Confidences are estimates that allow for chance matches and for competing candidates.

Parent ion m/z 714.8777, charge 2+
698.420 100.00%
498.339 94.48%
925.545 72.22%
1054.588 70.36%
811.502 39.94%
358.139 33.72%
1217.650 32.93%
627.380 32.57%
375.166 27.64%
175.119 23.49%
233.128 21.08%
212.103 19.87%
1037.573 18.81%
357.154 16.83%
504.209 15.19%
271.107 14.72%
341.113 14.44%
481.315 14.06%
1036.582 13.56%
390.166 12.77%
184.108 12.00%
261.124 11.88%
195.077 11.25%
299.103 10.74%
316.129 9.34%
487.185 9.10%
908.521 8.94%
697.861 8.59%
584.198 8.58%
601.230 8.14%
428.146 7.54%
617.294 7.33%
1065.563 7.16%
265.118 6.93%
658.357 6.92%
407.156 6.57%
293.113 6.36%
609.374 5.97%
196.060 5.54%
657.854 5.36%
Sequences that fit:
1. NPYENLAEPLIR	99%
Mods: none
Formula: C64H101N17O20
Monoisotopic mass: 1427.7409 Da
Precursor mass error: -0.0 ppm
Matched intensity: 88%
Cleavages seen: 9 of 11
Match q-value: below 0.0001
Protein: Uncharacterized protein (B9G79_12915, A0A1Z3NA96)
Taxon: Bdellovibrio bacteriovorus
Measured neutral mass: 1427.741 Da
Matched peaks: 175.119 = y1, 184.108 = a2, 195.077 = b2-NH3, 212.103 = b2, 233.128 = internal-PY-CO, 261.124 = internal-PY, 265.118 = internal-YE-CO, 293.113 = internal-YE, 357.154 = b3-H2O, 358.139 = b3-NH3, 375.166 = b3, 390.166 = internal-PYE, 407.156 = internal-YEN, 481.315 = y4-NH3, 487.185 = b4-NH3, 498.339 = y4, 504.209 = b4, 601.230 = b5-NH3, 609.374 = y5-H2O, 617.294 = internal-PYENL, 627.380 = y5, 657.854 = y11++, 658.357 = y11++ M+1, 698.420 = y6, 811.502 = y7, 908.521 = y8-NH3, 925.545 = y8, 1036.582 = y9-H2O, 1054.588 = y9, 1217.650 = y10

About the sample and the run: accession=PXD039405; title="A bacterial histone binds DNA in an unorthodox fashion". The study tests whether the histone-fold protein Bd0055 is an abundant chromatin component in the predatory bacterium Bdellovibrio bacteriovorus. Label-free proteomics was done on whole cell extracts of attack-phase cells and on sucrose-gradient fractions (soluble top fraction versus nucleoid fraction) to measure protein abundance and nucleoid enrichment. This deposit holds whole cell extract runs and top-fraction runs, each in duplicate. Conditions of this sample: organism: Bdellovibrio bacteriovorus; material: cells; extract: whole cell extract; method: Q Exactive, HCD, 120 min gradient. Protease for the digest: trypsin. The method of fragmentation was HCD.